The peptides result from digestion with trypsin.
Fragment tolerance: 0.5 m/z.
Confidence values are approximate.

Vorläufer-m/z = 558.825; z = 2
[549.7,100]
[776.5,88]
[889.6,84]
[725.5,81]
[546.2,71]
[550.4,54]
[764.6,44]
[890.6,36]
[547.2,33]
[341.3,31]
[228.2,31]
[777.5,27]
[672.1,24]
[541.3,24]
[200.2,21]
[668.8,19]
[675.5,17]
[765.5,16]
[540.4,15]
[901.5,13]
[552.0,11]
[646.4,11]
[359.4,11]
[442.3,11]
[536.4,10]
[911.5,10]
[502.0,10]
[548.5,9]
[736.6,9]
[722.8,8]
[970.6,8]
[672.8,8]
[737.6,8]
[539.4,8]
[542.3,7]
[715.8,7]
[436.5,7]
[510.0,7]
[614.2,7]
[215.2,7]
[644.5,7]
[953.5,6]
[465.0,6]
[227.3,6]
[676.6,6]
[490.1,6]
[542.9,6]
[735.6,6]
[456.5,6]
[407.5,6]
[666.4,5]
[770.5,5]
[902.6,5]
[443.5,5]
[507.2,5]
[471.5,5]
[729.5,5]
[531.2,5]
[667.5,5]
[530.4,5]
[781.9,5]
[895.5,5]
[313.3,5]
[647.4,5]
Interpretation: NLLTQGMVLK, confident, 99%
Cleavages seen: 6 of 9
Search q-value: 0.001
Stretches of unproven order: Q5-M7, V8-L9
What each peak is: a2 = 200.2 | b2 = 228.2 | a3 = 313.3 | b3 = 341.3 | y3 = 359.4 | b4 = 442.3 | y9++ = 502.0 | y5-NH3 = 530.4 | precursor-H2O++ = 549.7 | y6 = 675.5 | y6 13C = 676.6 | y7 = 776.5 | y7 13C = 777.5 | y8 = 889.6 | y8 13C = 890.6 | b9 = 970.6